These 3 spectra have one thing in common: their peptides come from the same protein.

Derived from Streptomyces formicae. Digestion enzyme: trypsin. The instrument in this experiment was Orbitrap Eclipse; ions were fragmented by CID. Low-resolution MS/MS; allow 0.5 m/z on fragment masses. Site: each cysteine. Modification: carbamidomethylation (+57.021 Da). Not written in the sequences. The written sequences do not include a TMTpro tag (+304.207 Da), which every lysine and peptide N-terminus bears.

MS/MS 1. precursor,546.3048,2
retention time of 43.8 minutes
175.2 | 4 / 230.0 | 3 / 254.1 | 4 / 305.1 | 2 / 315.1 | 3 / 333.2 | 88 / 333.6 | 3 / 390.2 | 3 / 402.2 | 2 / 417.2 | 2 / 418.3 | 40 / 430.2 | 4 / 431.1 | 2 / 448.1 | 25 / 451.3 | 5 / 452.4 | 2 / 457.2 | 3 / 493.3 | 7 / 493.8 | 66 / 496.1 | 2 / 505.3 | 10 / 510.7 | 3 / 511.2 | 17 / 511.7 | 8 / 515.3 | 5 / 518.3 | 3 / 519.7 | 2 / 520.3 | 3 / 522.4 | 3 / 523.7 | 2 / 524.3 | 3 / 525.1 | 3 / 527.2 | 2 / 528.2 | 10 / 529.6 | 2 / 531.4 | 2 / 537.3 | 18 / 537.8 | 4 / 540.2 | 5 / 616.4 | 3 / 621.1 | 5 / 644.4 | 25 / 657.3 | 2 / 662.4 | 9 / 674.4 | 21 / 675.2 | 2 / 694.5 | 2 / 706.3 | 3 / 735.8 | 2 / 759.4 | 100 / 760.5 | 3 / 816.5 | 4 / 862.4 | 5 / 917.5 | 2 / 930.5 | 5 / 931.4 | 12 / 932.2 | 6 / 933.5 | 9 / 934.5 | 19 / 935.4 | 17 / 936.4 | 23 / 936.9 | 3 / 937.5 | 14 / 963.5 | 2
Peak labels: 175.2 y_1 +R; 333.2 y_3 +GT; 448.1 y_4 +D; 674.4 y_6 +PE; 418.3 b_1 +L; 515.3 b_2 +P; 644.4 b_3 +E; 759.4 b_4 +D; 816.5 b_5 +G; 917.5 b_6 +T; 315.1 y_3-H2O; 430.2 y_4-H2O; 657.3 y_6-NH3; 616.4 a_3; 537.3 precursor-H2O(2+); 675.2 y_6 iso1; 760.5 b_4 iso1
Assignment: LPEDGTR
Match probability: 99%

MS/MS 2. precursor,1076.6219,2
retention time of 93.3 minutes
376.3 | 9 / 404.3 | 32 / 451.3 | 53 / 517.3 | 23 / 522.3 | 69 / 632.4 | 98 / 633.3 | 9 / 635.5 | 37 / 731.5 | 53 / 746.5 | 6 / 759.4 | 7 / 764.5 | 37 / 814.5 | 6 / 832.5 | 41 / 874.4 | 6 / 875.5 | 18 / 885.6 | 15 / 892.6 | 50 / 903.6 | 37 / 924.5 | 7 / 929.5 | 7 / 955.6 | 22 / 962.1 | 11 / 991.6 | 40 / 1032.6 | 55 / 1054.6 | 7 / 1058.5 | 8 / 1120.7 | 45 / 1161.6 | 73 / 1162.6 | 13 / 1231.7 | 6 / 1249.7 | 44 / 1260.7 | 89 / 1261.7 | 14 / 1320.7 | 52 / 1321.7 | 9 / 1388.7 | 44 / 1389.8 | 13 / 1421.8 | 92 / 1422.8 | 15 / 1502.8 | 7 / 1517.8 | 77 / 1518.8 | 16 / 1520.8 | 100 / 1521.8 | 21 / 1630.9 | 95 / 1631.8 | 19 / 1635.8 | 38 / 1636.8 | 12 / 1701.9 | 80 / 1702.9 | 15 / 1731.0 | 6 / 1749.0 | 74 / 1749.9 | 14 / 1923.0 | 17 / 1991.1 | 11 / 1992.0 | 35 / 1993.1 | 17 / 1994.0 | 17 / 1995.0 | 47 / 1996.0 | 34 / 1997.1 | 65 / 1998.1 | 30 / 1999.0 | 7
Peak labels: 451.3 y_1 +K; 522.3 y_2 +A; 635.5 y_3 +I; 764.5 y_4 +E; 892.6 y_5 +Q; 991.6 y_6 +V; 1120.7 y_7 +E; 1249.7 y_8 +E; 1320.7 y_9 +A; 1421.8 y_10 +T; 1520.8 y_11 +V; 1635.8 y_12 +D; 1749.0 y_13 +L; 404.3 b_1 +V; 517.3 b_2 +L; 632.4 b_3 +D; 731.5 b_4 +V; 832.5 b_5 +T; 903.6 b_6 +A; 1032.6 b_7 +E; 1161.6 b_8 +E; 1260.7 b_9 +V; 1388.7 b_10 +Q; 1517.8 b_11 +E; 1630.9 b_12 +I; 1701.9 b_13 +A; 746.5 y_4-H2O; 874.4 y_5-H2O; 1231.7 y_8-H2O; 1502.8 y_11-H2O; 1731.0 y_13-H2O; 814.5 b_5-H2O; 885.6 b_6-H2O; 376.3 a_1; 875.5 a_6 or y_5-NH3; 633.3 b_3 iso1; 1162.6 b_8 iso1; 1261.7 b_9 iso1; 1321.7 y_9 iso1; 1389.8 b_10 iso1; 1422.8 y_10 iso1; 1518.8 b_11 iso1; 1521.8 y_11 iso1; 1631.8 b_12 iso1; 1636.8 y_12 iso1; 1702.9 b_13 iso1; 1749.9 y_13 iso1
Assignment: VLDVTAEEVQEIAK
Match probability: 99%

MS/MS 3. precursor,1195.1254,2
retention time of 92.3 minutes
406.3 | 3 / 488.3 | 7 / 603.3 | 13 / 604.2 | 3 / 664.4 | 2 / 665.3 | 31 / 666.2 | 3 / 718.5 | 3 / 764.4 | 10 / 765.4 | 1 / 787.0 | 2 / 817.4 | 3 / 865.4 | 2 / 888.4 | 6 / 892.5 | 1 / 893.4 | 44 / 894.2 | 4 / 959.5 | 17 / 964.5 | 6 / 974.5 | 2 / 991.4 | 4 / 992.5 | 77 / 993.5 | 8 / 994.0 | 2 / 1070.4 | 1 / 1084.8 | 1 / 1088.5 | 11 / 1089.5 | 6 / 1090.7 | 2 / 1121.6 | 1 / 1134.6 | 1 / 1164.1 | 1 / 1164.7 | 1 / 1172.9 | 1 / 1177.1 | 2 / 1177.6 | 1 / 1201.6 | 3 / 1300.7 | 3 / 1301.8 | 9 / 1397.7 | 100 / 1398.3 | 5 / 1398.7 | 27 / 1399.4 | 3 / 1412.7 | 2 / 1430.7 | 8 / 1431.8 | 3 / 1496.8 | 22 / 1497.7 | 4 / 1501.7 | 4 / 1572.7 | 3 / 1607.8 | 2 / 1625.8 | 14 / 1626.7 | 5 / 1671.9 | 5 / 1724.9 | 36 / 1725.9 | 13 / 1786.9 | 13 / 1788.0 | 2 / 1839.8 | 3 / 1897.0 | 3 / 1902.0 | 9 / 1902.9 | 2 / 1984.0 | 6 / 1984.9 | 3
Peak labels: 488.3 y_4; 603.3 y_5 +D; 718.5 y_6 +D; 817.4 y_7 +V; 888.4 y_8 +A; 959.5 y_9 +A; 1088.5 y_10 +E; 1201.6 y_11 +I; 1300.7 y_12 +V; 1397.7 y_13 +P; 1496.8 y_14 +V; 1625.8 y_15 +E; 1724.9 y_16 +V; 1839.8 y_17 +D; 1897.0 y_18 +G; 1984.0 y_19 +S; 406.3 b_1 +T; 665.3 b_4 +SGD; 764.4 b_5 +V; 893.4 b_6 +E; 992.5 b_7 +V; 1301.8 b_10 +PVI; 1430.7 b_11 +E; 1501.7 b_12 +A; 1671.9 b_14 +AV; 1786.9 b_15 +D; 1902.0 b_16 +D; 1607.8 y_15-H2O; 974.5 b_7-H2O; 1412.7 b_11-H2O; 865.4 a_6; 964.5 a_7; 604.2 y_5 iso1; 666.2 b_4 iso1; 765.4 b_5 iso1; 894.2 b_6 iso1; 993.5 b_7 iso1; 1431.8 b_11 iso1; 1497.7 y_14 iso1; 1626.7 y_15 iso1; 1725.9 y_16 iso1; 1788.0 b_15 iso1; 1902.9 b_16 iso1; 1984.9 y_19 iso1
Assignment: TSGDVEVPVIEAAVDDELAR
Match probability: 99%

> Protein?
Zinc protease (KY5_5973, A0A291QH06).

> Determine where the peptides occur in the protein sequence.
LPEDGTR (269-275), TSGDVEVPVIEAAVDDELAR (329-348), VLDVTAEEVQEIAK (404-417).

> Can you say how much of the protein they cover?
The protein has 450 residues and they cover 41 of them (9%).